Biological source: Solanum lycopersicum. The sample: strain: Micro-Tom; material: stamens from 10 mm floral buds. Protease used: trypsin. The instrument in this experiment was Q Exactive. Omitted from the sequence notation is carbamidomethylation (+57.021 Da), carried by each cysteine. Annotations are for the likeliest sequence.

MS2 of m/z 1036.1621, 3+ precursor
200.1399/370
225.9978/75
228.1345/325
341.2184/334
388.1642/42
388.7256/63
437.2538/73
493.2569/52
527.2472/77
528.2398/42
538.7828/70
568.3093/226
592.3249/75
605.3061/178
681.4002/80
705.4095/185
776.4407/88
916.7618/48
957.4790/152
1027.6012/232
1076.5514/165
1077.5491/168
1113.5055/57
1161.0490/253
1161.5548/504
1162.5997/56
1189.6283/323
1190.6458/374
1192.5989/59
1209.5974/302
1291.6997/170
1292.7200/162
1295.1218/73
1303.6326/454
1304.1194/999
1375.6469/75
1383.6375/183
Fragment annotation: 1161.5548: y19²⁺ iso1; 1303.6326: y22²⁺; 200.1399: a2; 341.2184: b3; 228.1345: b2; 1209.5974: y10; 1161.0490: y19²⁺; 1383.6375: y23²⁺; 605.3061: y10²⁺; 1295.1218: y22-NH3²⁺; 437.2538: y3
Possible peptides: {"NLLCPSTPNFFNTLYDPFREGADYVR": "about even"}
Measured neutral mass: 3105.464 Da
Likely also present: HGAQVVLAANDLPSINDVTYPELVEIISK, 3+, precursor 1035.89. Ions: 592.3249: b6; 705.4095: b7; 776.4407: b8; 1027.6012: y9; 1076.5514: b11; 1189.6283: b12